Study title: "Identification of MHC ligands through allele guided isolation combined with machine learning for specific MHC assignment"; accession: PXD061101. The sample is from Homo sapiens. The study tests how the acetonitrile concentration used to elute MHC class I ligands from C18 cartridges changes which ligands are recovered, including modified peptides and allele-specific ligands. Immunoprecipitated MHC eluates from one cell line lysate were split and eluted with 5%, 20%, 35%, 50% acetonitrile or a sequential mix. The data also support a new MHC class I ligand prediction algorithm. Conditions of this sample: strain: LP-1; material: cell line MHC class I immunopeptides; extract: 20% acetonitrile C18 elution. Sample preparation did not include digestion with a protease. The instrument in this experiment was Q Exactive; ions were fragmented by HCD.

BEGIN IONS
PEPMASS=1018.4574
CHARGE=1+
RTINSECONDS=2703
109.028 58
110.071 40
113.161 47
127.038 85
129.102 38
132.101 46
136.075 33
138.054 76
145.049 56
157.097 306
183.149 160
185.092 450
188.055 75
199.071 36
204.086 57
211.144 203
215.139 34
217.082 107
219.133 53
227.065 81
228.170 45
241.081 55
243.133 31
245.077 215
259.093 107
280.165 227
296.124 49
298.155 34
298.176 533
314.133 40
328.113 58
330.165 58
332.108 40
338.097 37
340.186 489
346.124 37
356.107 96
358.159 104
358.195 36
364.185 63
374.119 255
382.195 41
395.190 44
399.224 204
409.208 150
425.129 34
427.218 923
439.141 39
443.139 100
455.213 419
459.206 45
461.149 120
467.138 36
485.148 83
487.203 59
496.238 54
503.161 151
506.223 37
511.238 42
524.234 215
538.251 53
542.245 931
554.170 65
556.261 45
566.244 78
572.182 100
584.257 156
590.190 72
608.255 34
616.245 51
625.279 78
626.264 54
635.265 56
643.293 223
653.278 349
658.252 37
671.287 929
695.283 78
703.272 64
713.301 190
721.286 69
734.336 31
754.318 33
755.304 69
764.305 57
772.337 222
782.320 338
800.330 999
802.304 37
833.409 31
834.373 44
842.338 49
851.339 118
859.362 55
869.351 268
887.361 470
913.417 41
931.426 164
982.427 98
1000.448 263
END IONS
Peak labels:
| m/z | ion |
|---|---|
| 132.101 | y1 +L |
| 219.133 | y2 +S |
| 721.286 | y6 |
| 834.373 | y7 +L |
| 931.426 | y8 +P |
| 185.092 | b2 +SP |
| 298.176 | b3 +L |
| 427.218 | b4 +E |
| 542.245 | b5 +D |
| 671.287 | b6 +E |
| 800.330 | b7 +E |
| 887.361 | b8 +S |
| 330.165 | y3-H2O |
| 459.206 | y4-H2O |
| 703.272 | y6-H2O |
| 913.417 | y8-H2O |
| 409.208 | b4-H2O |
| 524.234 | b5-H2O |
| 653.278 | b6-H2O |
| 782.320 | b7-H2O |
| 869.351 | b8-H2O |
| 157.097 | a2 |
| 399.224 | a4 |
| 643.293 | a6 |
| 772.337 | a7 |
| 859.362 | a8 |
| 1000.448 | parent-H2O |
| 183.149 | int(PL-CO) |
| 199.071 | int(ES-H2O) |
| 211.144 | int(PL) |
| 215.139 | int(LE-CO) |
| 217.082 | int(ES) |
| 227.065 | int(ED-H2O) |
| 241.081 | int(EE-H2O) |
| 243.133 | int(LE) |
| 245.077 | int(ED) |
| 259.093 | int(EE) |
| 328.113 | int(EES-H2O) |
| 340.186 | int(PLE) |
| 346.124 | int(EES) |
| 356.107 | int(EDE-H2O) |
| 358.159 | int(LED) |
| 374.119 | int(EDE) |
| 455.213 | int(PLED) |
| 461.149 | int(DEES) |
| 487.203 | int(LEDE) |
| 503.161 | int(EDEE) |
| 584.257 | int(PLEDE) |
| 713.301 | int(PLEDEE) |
Candidate sequences:
- SPLEDEESL: very strong
Modifications: none; Mass error: -0.1 ppm; Cleavages seen: 8 of 8; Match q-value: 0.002; Measured neutral mass: 1017.450 Da; Order not fixed by the main ion series: none